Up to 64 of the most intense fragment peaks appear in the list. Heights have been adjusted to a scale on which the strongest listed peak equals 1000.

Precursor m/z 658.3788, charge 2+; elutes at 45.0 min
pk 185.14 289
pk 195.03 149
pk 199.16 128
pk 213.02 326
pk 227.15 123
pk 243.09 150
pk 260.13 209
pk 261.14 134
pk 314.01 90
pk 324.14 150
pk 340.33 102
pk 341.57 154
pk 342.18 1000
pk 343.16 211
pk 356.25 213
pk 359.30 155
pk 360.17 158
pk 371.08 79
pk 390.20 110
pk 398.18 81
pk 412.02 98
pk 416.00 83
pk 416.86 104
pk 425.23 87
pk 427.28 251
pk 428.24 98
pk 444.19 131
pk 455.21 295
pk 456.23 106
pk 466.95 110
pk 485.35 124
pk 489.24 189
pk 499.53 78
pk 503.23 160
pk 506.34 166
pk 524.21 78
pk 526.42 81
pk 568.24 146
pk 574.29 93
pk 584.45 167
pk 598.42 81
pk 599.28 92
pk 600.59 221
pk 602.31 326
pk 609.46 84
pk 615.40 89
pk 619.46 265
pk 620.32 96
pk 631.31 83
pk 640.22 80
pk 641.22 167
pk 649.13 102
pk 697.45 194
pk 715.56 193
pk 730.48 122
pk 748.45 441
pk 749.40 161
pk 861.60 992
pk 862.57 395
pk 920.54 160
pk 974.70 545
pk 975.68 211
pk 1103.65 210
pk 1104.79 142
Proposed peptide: DPEILEIFVIK
Certainty: 99%
Competing matches: -
Mods: none | Calculated mass: 1314.7435 Da | Precursor mass error: -0.3 ppm | Residues whose order the peaks leave open: D1-P2, I10-K11
Fragment annotation:
pk 185.14 289 [a(2)]
pk 195.03 149 [b(2)-H2O]
pk 199.16 128 [?]
pk 213.02 326 [b(2)]
pk 227.15 123 [?]
pk 243.09 150 [?]
pk 260.13 209 [y(2)]
pk 261.14 134 [?]
pk 314.01 90 [?]
pk 324.14 150 [b(3)-H2O]
pk 340.33 102 [?]
pk 341.57 154 [?]
pk 342.18 1000 [b(3)]
pk 343.16 211 [?]
pk 356.25 213 [?]
pk 359.30 155 [y(3)]
pk 360.17 158 [?]
pk 371.08 79 [?]
pk 390.20 110 [?]
pk 398.18 81 [?]
pk 412.02 98 [?]
pk 416.00 83 [?]
pk 416.86 104 [?]
pk 425.23 87 [?]
pk 427.28 251 [a(4)]
pk 428.24 98 [?]
pk 444.19 131 [?]
pk 455.21 295 [b(4)]
pk 456.23 106 [b(4) M+1]
pk 466.95 110 [?]
pk 485.35 124 [?]
pk 489.24 189 [?]
pk 499.53 78 [?]
pk 503.23 160 [?]
pk 506.34 166 [y(4)]
pk 524.21 78 [?]
pk 526.42 81 [?]
pk 568.24 146 [b(5)]
pk 574.29 93 [?]
pk 584.45 167 [?]
pk 598.42 81 [?]
pk 599.28 92 [?]
pk 600.59 221 [?]
pk 602.31 326 [?]
pk 609.46 84 [?]
pk 615.40 89 [?]
pk 619.46 265 [y(5)]
pk 620.32 96 [y(5) M+1]
pk 631.31 83 [?]
pk 640.22 80 [?]
pk 641.22 167 [?]
pk 649.13 102 [?]
pk 697.45 194 [b(6)]
pk 715.56 193 [?]
pk 730.48 122 [y(6)-H2O]
pk 748.45 441 [y(6)]
pk 749.40 161 [y(6) M+1]
pk 861.60 992 [y(7)]
pk 862.57 395 [y(7) M+1]
pk 920.54 160 [?]
pk 974.70 545 [y(8)]
pk 975.68 211 [y(8) M+1]
pk 1103.65 210 [y(9)]
pk 1104.79 142 [y(9) M+1]

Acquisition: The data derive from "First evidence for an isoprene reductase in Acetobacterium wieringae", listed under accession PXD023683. Sample details: organism: enrichment culture (Acetobacterium wieringae and Comamonas sp.); material: cells; medium: H2/bicarbonate minimal medium; treatment: isoprene; time: 10 days. For digestion, trypsin was used. Fragmentation was carried out by HCD, with Orbitrap Fusion Lumos as the instrument. Low-resolution MS/MS; allow 0.5 m/z on fragment masses.